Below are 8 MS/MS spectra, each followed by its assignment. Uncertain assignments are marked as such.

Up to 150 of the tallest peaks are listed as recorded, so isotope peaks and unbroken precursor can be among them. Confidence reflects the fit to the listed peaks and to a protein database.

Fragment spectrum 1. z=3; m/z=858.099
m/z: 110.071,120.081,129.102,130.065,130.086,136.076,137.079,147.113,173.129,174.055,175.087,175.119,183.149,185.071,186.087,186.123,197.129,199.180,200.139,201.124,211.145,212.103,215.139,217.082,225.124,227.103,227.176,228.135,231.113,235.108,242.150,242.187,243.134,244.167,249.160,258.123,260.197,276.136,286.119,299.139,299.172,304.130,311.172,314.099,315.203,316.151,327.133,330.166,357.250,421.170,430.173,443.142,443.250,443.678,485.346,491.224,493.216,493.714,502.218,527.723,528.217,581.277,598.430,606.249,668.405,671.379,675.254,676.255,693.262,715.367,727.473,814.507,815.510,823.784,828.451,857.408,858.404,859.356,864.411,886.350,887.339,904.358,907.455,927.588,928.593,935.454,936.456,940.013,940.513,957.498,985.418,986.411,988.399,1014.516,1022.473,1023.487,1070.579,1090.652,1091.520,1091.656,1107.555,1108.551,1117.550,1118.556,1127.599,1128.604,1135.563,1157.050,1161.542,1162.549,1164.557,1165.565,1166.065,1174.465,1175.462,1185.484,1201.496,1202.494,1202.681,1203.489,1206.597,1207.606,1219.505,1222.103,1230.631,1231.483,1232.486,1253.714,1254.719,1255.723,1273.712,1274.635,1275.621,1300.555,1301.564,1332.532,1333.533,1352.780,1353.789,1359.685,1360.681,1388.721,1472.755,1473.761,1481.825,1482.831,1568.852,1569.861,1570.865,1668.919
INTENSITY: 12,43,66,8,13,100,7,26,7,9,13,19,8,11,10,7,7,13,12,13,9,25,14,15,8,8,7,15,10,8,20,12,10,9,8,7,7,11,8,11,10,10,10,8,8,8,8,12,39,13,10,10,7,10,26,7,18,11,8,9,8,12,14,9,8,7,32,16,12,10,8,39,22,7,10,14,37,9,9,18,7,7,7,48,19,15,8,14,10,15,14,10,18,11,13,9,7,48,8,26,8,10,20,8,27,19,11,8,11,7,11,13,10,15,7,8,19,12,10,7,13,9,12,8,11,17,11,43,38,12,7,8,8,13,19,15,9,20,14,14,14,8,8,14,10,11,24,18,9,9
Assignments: none
Candidates, best first: no reliable match

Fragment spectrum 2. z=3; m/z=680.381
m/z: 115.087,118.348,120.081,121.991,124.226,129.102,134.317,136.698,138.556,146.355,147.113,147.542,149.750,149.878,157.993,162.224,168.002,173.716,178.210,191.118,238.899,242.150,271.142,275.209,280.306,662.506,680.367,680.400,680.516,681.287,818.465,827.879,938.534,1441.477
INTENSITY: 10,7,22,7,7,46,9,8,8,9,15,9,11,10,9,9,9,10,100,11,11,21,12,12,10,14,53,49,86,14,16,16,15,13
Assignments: none
Candidates, best first: unidentified

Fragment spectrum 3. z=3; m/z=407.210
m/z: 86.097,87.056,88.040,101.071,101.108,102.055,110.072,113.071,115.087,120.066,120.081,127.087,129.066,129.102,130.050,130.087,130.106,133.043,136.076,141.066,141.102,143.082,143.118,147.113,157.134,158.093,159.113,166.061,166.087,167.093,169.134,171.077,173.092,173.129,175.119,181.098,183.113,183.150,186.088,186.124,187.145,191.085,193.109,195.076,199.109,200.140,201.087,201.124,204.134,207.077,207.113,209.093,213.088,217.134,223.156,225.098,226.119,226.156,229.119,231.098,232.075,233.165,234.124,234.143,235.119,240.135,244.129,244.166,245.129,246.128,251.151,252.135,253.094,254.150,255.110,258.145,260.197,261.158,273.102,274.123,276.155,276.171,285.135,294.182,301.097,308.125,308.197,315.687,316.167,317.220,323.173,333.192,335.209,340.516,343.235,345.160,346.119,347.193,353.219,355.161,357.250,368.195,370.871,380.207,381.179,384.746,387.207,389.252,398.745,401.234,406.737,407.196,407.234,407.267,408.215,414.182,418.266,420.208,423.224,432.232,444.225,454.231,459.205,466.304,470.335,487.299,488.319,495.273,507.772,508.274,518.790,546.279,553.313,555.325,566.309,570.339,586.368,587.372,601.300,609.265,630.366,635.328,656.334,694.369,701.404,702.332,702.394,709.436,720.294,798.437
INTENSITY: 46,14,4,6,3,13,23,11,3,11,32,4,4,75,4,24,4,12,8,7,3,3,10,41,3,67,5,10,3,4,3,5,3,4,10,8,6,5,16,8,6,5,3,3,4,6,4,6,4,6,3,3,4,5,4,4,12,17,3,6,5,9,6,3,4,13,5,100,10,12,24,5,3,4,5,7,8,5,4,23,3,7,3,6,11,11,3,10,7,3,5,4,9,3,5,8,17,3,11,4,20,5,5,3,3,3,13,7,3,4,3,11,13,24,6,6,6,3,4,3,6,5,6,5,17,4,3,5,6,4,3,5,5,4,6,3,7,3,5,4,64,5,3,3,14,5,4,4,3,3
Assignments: 147.113 = y1, 244.166 = y2, 357.250 = y3, 470.335 = y4, 130.050 = b1, 258.145 = b2, 274.123 = b5^2, 129.102 = y1-18, 130.087 = y1-17, 226.156 = y2-18, 240.135 = b2-18, 355.161 = b3-18, 102.055 = a1, 86.097 = L/I immonium, 88.040 = D immonium, 101.108 = K immonium, 130.106 = y1-18+i
Candidates, best first:
- (+42.01)-SKDSSDSLIPK isolated at M+1 (probable, 90%)
Cleavages seen: 7 of 10

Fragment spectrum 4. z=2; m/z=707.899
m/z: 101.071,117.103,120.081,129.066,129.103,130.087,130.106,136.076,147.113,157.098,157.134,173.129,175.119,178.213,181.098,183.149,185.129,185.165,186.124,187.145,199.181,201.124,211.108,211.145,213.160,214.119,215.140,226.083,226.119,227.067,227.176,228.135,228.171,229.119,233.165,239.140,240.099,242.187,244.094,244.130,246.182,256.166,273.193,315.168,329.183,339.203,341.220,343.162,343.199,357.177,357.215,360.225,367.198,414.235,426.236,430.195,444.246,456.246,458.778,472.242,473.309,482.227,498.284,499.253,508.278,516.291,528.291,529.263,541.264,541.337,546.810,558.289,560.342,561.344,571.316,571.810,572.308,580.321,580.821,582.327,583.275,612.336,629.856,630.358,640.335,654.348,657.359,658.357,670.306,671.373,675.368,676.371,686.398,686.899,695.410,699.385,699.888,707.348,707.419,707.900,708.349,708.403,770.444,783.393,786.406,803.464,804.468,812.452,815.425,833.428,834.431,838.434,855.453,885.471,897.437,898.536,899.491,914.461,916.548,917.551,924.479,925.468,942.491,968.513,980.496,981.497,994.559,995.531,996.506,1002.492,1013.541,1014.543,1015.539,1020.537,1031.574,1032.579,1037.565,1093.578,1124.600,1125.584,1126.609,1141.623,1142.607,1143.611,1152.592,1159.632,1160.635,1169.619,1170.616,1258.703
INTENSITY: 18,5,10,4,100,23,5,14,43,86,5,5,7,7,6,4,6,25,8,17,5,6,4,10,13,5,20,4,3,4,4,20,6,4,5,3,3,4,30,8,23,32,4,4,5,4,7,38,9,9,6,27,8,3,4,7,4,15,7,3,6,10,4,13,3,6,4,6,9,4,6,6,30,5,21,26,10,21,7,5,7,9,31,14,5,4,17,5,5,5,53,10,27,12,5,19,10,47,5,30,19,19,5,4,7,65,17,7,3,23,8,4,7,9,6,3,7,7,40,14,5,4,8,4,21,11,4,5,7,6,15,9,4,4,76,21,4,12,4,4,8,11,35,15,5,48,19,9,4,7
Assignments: 147.113 = y1, 246.182 = y2, 360.225 = y3, 473.309 = y4, 560.342 = y5, 675.368 = y6, 803.464 = y7, 916.548 = y8, 458.778 = y8^2, 1031.574 = y9, 516.291 = y9^2, 1159.632 = y10, 580.321 = y10^2, 1258.703 = y11, 629.856 = y11^2, 129.103 = y1-18, 130.087 = y1-17, 228.171 = y2-18, 343.199 = y3-17, 657.359 = y6-18, 329.183 = y6-18^2, 898.536 = y8-18, 1141.623 = y10-18, 1142.607 = y10-17, 571.316 = y10-18^2, 571.810 = y10-17^2, 227.176 = a2, 173.129 = internal SI-28, 186.124 = internal NV-28, 201.124 = internal SI, 214.119 = internal NV, 228.135 = internal VQ, 229.119 = internal DI, 242.187 = internal IK, 244.094 = internal QD, 244.130 = internal KD, 315.168 = internal SIN, 343.162 = internal VQD, 357.177 = internal QDI, 357.215 = internal DIK, 414.235 = internal SINV, 430.195 = internal DSIN, 444.246 = internal IKDS, 456.246 = internal VQDI, 472.242 = internal DIKD, 101.071 = Q immonium, 130.106 = y1-18+i, 561.344 = y5+i, 572.308 = y10-17^2+i, 580.821 = y10^2+i, 630.358 = y11^2+i, 658.357 = y6-18+i, 676.371 = y6+i, 804.468 = y7+i, 917.551 = y8+i, 1032.579 = y9+i, 1143.611 = y10-17+i, 1160.635 = y10+i
Candidates, best first:
- (+42.01)-LVQDIKDSINVK isolated at M+1 (probable, 90%)
Cleavages seen: 11 of 11

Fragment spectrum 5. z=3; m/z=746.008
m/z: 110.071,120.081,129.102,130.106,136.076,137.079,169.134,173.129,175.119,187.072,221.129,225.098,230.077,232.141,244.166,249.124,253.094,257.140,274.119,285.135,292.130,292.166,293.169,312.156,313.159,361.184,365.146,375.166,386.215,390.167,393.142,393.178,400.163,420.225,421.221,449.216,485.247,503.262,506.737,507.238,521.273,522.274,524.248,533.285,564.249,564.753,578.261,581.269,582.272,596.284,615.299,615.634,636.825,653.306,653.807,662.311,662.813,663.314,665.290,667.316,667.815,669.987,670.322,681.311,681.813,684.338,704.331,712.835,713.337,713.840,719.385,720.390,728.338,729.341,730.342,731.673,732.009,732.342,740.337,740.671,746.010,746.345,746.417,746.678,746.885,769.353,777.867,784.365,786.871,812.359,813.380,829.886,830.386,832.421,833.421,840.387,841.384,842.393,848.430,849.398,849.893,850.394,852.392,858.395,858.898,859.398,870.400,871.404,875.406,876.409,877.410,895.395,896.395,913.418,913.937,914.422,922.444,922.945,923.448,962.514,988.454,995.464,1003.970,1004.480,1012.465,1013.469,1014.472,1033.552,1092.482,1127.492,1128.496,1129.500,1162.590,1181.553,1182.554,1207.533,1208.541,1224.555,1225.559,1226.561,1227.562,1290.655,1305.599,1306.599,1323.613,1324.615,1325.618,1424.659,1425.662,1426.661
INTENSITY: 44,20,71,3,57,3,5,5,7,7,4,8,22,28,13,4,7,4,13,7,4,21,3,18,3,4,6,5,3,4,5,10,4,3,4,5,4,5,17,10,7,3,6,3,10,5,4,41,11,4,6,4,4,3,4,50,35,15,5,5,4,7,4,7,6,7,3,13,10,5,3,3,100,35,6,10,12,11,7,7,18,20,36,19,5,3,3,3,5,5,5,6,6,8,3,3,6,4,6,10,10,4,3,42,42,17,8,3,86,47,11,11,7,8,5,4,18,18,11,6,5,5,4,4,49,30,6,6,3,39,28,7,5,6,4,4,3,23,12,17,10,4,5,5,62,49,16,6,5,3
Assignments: 175.119 = y1, 232.141 = y2, 361.184 = y3, 524.248 = y4, 581.269 = y5, 728.338 = y6, 875.406 = y7, 1012.465 = y8, 506.737 = y8^2, 1127.492 = y9, 564.249 = y9^2, 1226.561 = y10, 1323.613 = y11, 662.311 = y11^2, 1424.659 = y12, 712.835 = y12^2, 829.886 = y14^2, 858.395 = y15^2, 922.444 = y16^2, 615.299 = y16^3, 1003.970 = y17^2, 1305.599 = y11-18, 653.306 = y11-18^2, 849.398 = y15-18^2, 913.937 = y16-17^2, 187.072 = internal EG, 221.129 = internal FT-28, 225.098 = internal DH-28, 249.124 = internal FT, 253.094 = internal DH, 257.140 = internal HF-28, 274.119 = internal GSF-18, 285.135 = internal HF, 292.130 = internal GSF, 292.166 = internal YK, 312.156 = internal PVD, 393.178 = internal GSFT, 400.163 = internal DHF, 420.225 = internal KGSF, 449.216 = internal PVDH, 596.284 = internal PVDHF, 110.071 = H immonium, 120.081 = F immonium, 136.076 = Y immonium, 137.079 = Y immonium+i, 293.169 = internal YK+i, 313.159 = internal PVD+i, 507.238 = y8^2+i, 564.753 = y9^2+i, 582.272 = y5+i, 615.634 = y16^3+i, 653.807 = y11-18^2+i, 662.813 = y11^2+i, 663.314 = y11^2+2i, 713.337 = y12^2+i, 713.840 = y12^2+2i, 729.341 = y6+i, 730.342 = y6+2i, 830.386 = y14^2+i, 849.893 = y15-18^2+i, 850.394 = y15-18^2+2i, 858.898 = y15^2+i, 859.398 = y15^2+2i, 876.409 = y7+i, 877.410 = y7+2i, 922.945 = y16^2+i, 923.448 = y16^2+2i, 1004.480 = y17^2+i, 1013.469 = y8+i, 1014.472 = y8+2i, 1128.496 = y9+i, 1129.500 = y9+2i, 1227.562 = y10+i, 1306.599 = y11-18+i, 1324.615 = y11+i, 1325.618 = y11+2i, 1425.662 = y12+i, 1426.661 = y12+2i
Candidates, best first:
- (+42.01)-GEYKGSFTPVDHFFGYEGR isolated at M+1 (confident, 99%)
Cleavages seen: 16 of 18

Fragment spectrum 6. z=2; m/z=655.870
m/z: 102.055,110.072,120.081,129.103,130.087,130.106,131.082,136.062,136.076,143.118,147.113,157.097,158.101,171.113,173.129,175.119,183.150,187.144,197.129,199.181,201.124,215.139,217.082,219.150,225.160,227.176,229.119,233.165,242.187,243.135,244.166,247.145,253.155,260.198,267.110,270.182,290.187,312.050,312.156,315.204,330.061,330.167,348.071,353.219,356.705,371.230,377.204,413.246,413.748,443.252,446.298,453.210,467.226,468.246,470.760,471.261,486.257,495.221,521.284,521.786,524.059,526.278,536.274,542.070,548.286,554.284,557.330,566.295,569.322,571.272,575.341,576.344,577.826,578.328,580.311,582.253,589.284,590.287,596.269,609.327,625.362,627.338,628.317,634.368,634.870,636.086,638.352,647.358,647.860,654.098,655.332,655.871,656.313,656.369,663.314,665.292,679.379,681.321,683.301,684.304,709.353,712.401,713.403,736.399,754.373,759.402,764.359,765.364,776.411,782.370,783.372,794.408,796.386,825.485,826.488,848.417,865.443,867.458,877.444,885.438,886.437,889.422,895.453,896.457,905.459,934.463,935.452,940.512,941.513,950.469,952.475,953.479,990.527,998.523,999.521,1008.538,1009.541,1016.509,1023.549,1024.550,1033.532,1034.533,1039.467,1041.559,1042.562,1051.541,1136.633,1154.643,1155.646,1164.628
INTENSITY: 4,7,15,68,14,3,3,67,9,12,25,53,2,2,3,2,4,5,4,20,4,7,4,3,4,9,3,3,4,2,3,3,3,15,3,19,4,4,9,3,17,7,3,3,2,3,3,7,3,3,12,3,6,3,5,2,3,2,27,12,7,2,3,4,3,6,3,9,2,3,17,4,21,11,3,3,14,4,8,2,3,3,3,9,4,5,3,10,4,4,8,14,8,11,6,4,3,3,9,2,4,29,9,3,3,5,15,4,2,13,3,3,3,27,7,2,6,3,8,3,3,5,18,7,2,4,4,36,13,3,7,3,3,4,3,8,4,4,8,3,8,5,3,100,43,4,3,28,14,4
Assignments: 147.113 = y1, 260.198 = y2, 446.298 = y4, 575.341 = y5, 712.401 = y6, 356.705 = y6^2, 825.485 = y7, 413.246 = y7^2, 940.512 = y8, 470.760 = y8^2, 1041.559 = y9, 521.284 = y9^2, 1154.643 = y10, 577.826 = y10^2, 129.103 = y1-18, 130.087 = y1-17, 242.187 = y2-18, 557.330 = y5-18, 1023.549 = y9-18, 1136.633 = y10-18, 312.156 = internal ITD-18, 330.167 = internal ITD, 443.252 = internal ITDL, 453.210 = internal HESV, 467.226 = internal TDLH, 495.221 = internal DLHE, 102.055 = E immonium, 110.072 = H immonium, 130.106 = y1-18+i, 413.748 = y7^2+i, 471.261 = y8^2+i, 521.786 = y9^2+i, 576.344 = y5+i, 578.328 = y10^2+i, 713.403 = y6+i, 826.488 = y7+i, 941.513 = y8+i, 1024.550 = y9-18+i, 1042.562 = y9+i, 1155.646 = y10+i
Candidates, best first:
- (+42.01)-IITDLHESVLK isolated at M+1 (probable, 90%)
Cleavages seen: 9 of 10

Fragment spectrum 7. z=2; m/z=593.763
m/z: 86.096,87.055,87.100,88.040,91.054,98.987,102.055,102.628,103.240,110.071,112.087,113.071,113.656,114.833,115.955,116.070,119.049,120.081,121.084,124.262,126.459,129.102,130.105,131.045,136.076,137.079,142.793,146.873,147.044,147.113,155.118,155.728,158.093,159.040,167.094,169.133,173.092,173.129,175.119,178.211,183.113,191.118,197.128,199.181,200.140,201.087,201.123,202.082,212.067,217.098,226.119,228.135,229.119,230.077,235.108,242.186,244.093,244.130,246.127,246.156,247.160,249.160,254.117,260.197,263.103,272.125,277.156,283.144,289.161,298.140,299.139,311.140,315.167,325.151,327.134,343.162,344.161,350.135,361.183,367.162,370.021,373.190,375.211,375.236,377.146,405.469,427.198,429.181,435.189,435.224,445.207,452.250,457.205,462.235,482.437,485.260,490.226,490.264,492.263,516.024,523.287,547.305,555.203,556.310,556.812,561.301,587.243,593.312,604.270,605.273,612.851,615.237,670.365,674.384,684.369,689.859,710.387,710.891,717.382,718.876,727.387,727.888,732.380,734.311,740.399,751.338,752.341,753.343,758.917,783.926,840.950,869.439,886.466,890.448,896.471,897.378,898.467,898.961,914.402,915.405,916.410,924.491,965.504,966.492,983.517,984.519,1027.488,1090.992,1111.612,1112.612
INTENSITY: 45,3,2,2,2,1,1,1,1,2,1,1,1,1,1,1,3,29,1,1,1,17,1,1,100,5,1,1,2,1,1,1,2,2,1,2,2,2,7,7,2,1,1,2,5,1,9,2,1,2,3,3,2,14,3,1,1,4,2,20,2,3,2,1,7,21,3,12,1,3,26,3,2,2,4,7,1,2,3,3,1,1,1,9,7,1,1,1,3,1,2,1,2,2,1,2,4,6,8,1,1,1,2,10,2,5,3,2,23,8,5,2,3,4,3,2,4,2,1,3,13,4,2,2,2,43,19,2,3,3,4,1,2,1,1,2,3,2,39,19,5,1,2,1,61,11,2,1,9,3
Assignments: 175.119 = y1, 246.156 = y2, 361.183 = y3, 490.226 = y4, 604.270 = y5, 751.338 = y6, 914.402 = y7, 1027.488 = y8, 158.093 = y1-17, 344.161 = y3-17, 587.243 = y5-17, 734.311 = y6-17, 897.378 = y7-17, 244.093 = internal NE, 249.160 = internal IY-28, 277.156 = internal IY, 283.144 = internal YF-28, 311.140 = internal YF, 86.096 = L/I immonium, 87.055 = N immonium, 88.040 = D immonium, 102.055 = E immonium, 112.087 = R-17 immonium, 120.081 = F immonium, 136.076 = Y immonium, 87.100 = L/I immonium+i, 121.084 = F immonium+i, 137.079 = Y immonium+i, 247.160 = y2+i, 605.273 = y5+i, 752.341 = y6+i, 753.343 = y6+2i, 915.405 = y7+i, 916.410 = y7+2i
Candidates, best first:
- (+42.01)-DIYFNEDAR isolated at M+2 (probable, 90%)
Cleavages seen: 8 of 8

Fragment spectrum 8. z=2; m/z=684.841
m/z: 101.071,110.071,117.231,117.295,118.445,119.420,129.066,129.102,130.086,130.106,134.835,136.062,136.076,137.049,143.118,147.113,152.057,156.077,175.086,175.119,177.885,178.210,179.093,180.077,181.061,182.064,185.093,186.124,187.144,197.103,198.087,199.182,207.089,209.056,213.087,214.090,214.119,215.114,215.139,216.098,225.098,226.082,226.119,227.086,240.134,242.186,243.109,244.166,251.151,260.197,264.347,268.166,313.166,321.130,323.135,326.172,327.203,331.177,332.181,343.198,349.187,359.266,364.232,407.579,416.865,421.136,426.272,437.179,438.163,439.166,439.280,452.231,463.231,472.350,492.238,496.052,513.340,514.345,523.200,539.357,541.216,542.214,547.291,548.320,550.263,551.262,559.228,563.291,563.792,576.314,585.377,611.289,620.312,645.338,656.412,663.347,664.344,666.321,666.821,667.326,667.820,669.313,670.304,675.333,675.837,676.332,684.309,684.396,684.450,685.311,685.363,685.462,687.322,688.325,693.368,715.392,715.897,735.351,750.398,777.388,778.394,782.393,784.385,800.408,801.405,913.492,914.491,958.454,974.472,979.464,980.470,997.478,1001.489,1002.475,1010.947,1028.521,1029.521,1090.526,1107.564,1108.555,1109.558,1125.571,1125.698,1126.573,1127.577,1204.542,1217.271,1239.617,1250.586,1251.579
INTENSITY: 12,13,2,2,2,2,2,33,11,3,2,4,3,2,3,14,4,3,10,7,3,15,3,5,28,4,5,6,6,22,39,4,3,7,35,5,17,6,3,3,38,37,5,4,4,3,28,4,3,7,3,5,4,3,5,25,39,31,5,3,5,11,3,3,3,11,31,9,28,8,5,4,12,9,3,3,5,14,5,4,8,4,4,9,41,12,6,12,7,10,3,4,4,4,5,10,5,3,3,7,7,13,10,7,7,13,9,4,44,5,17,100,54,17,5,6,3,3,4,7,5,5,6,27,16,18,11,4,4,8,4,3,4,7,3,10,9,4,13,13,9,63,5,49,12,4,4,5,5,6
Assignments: 147.113 = y1, 349.187 = y2, 463.231 = y3, 550.263 = y4, 687.322 = y5, 800.408 = y6, 913.492 = y7, 1028.521 = y8, 1125.571 = y9, 563.291 = y9^2, 1239.617 = y10, 620.312 = y10^2, 243.109 = b2, 611.289 = b10^2, 129.102 = y1-18, 130.086 = y1-17, 331.177 = y2-18, 669.313 = y5-18, 670.304 = y5-17, 782.393 = y6-18, 1107.564 = y9-18, 225.098 = b2-18, 226.082 = b2-17, 323.135 = b3-17, 437.179 = b4-18, 438.163 = b4-17, 663.347 = b6-18, 1001.489 = b9-18, 1002.475 = b9-17, 1204.542 = b10-17, 101.071 = a1, 215.114 = a2, 675.333 = p-18^2, 185.093 = internal PD-28, 213.087 = internal PD, 251.151 = internal IH, 326.172 = internal PDL, 364.232 = internal LIH, 452.231 = internal IHSN, 541.216 = internal HSNW(+15.99), 576.314 = internal PDLIH, 110.071 = H immonium, 130.106 = y1-18+i, 214.090 = internal PD+i, 227.086 = b2-17+i, 332.181 = y2-18+i, 439.166 = b4-17+i, 542.214 = internal HSNW(+15.99)+i, 551.262 = y4+i, 563.792 = y9^2+i, 664.344 = b6-18+i, 675.837 = p-18^2+i, 688.325 = y5+i, 801.405 = y6+i, 914.491 = y7+i, 1029.521 = y8+i, 1108.555 = y9-18+i, 1109.558 = y9-18+2i, 1126.573 = y9+i, 1127.577 = y9+2i
Candidates, best first:
- QNPDLIHSNW(+15.99)K isolated at M+1 (confident, 99%)
Cleavages seen: 10 of 10

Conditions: The sample was sourced from Borreliella burgdorferi. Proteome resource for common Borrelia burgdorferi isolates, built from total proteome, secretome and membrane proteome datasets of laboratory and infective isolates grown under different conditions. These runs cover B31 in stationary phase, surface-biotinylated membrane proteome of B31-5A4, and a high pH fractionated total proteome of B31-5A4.